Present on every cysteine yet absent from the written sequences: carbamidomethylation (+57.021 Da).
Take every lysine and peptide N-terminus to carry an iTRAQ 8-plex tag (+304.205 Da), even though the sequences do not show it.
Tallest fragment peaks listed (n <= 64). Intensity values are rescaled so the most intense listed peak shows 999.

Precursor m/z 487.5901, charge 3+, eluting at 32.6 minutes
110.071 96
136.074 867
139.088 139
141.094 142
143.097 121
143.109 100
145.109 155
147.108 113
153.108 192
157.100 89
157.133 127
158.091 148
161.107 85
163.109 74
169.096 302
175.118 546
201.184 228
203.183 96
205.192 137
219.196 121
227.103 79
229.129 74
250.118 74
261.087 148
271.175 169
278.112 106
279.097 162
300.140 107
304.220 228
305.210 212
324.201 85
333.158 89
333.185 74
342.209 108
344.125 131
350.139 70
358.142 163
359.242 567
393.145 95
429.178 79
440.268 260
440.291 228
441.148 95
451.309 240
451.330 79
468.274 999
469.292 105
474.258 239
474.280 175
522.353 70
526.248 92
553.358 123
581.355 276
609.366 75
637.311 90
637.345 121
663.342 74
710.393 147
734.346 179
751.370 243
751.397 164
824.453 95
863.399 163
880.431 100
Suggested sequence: YLENYDAIR
Match confidence: 99%
Alternative assignments: none found
Mods: only the fixed ones
Chemical formula: C59[13C]7H101N16[15N]O20
Mass error: -8.8 ppm
Intensity explained: 50%
Backbone bonds with an ion: 7 of 8
Taxon: Felis catus
Assignments: 468.274: b_1, 136.074: imm Y, 359.242: y_3, 175.118: y_1, 581.355: b_2, 751.370: y_6, 474.258: y_4, 305.210: intact tag, 734.346: y_6-NH3, 271.175: y_2-NH3, 863.399: y_7-NH3, 279.097: internal YD, 158.091: y_1-NH3, 710.393: b_3, 553.358: a_2, 342.209: y_3-NH3, 278.112: internal NY, 880.431: y_7, 824.453: b_4, 250.118: internal NY-CO

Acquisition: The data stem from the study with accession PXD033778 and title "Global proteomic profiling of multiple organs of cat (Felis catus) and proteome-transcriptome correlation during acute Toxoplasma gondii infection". The sample was taken from Felis catus. Recorded for this sample: time: 7 days post-infection. The protease used was trypsin. The measurements were made on TripleTOF 5600.